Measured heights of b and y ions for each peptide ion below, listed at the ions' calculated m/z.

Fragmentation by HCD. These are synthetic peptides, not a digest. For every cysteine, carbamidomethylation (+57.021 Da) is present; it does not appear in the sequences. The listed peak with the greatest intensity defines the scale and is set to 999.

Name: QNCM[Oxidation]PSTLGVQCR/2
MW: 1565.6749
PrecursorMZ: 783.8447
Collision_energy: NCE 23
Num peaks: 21
175.119 50 y1
243.109 80 b2
335.150 110 y2
403.139 80 b3
463.208 350 y3
509.261 50 y9(2+)
550.175 210 b4
562.277 60 y4
582.779 90 y10(2+)
619.298 569 y5
662.794 190 y11(2+)
719.815 60 y12(2+)
732.382 230 y6
833.430 120 y7
835.307 20 b7
920.462 50 y8
948.391 60 b8
1017.515 999 y9
1104.481 60 b10
1164.550 110 y10
1324.581 60 y11

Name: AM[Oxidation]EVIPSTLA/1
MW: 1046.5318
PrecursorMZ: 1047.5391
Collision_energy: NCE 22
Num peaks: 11
348.122 20 b3
447.191 180 b4
488.271 999 y5
560.275 380 b5
601.356 120 y6
657.328 20 b6
700.424 20 y7
744.360 40 b7
829.467 10 y8
845.407 130 b8
958.491 250 b9

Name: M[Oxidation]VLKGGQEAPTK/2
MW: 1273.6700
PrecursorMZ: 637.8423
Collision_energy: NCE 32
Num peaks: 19
147.113 200 y1
247.111 519 b2
248.160 120 y2
345.213 919 y3
360.195 559 b3
416.250 310 y4
430.221 50 b8(2+)
458.248 230 y9(2+)
465.739 60 b9(2+)
488.290 70 b4
514.790 350 y10(2+)
545.293 80 y5
564.325 70 y11(2+)
730.373 110 y7
787.394 999 y8
859.434 80 b8
915.489 569 y9
930.471 240 b9
1028.573 500 y10

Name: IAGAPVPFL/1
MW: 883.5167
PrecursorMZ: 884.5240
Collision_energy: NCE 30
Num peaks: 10
132.102 40 y1
185.128 70 b2
242.150 170 b3
279.170 100 y2
313.187 190 b4
376.223 999 y3
410.240 130 b5
509.308 190 b6
572.344 130 y5
753.429 40 b8

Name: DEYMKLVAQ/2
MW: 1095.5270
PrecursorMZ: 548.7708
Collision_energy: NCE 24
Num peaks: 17
147.076 779 y1
218.114 849 y2
245.077 999 b2
317.182 50 y3
408.140 380 b3
426.736 320 y7(2+)
430.266 50 y4
440.218 10 b7(2+)
475.736 30 b8(2+)
539.181 100 b4
558.361 350 y5
667.276 30 b5
689.401 589 y6
780.360 170 b6
852.465 979 y7
879.428 599 b7
950.465 460 b8

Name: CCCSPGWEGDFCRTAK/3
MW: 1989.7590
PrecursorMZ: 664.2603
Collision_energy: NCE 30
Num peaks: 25
147.113 90 y1
218.150 20 y2
319.198 20 y3
321.069 270 b2
391.703 90 y6(2+)
449.216 20 y7(2+)
475.299 10 y4
477.727 130 y8(2+)
481.099 130 b3
542.248 110 y9(2+)
568.131 110 b4
635.288 100 y10(2+)
663.798 150 y11(2+)
712.325 999 y12(2+)
722.206 140 b6
755.841 430 y13(2+)
782.398 110 y6
835.856 549 y14(2+)
897.425 40 y7
908.285 40 b7
915.871 150 y15(2+)
954.446 300 y8
1083.489 170 y9
1326.590 20 y11
1423.642 60 y12

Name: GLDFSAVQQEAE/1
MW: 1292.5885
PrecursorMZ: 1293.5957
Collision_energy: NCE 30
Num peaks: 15
148.060 117 y1
171.113 149 b2
219.098 234 y2
286.140 553 b3
433.208 213 b4
476.199 319 y4
520.240 638 b5
591.277 999 b6
604.257 478 y5
690.346 808 b7
703.326 96 y6
774.363 117 y7
818.404 330 b8
946.463 223 b9
1075.505 128 b10

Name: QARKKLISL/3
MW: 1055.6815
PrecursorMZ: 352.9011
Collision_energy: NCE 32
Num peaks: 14
132.102 999 y1
219.134 450 y2
242.653 20 b4(2+)
306.701 30 b5(2+)
332.218 210 y3
356.204 100 b3
363.243 120 b6(2+)
419.785 50 b7(2+)
445.302 80 y4
463.301 100 b8(2+)
464.819 30 y8(2+)
484.299 300 b4
612.394 120 b5
725.478 110 b6

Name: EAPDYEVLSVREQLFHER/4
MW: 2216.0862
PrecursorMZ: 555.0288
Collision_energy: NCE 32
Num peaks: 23
175.119 125 y1
201.087 89 b2
221.114 54 y3(2+)
294.648 54 y4(2+)
304.162 54 y2
434.230 54 y10(3+)
441.220 232 y3
471.925 89 y11(3+)
547.962 36 y13(3+)
557.791 71 y8(2+)
588.289 125 y4
602.316 125 y14(3+)
607.325 161 y9(2+)
640.659 89 y15(3+)
650.841 981 y10(2+)
673.009 250 y16(3+)
701.373 36 y5
707.383 999 y11(2+)
756.918 749 y12(2+)
821.439 500 y13(2+)
829.432 18 y6
902.971 268 y14(2+)
960.484 214 y15(2+)

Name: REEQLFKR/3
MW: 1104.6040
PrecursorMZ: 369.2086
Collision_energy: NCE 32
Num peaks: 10
175.119 999 y1
225.645 30 y3(2+)
282.187 30 y4(2+)
286.151 260 b2
303.214 290 y2
415.194 470 b3
450.282 569 y3
543.252 340 b4
563.366 120 y4
656.336 30 b5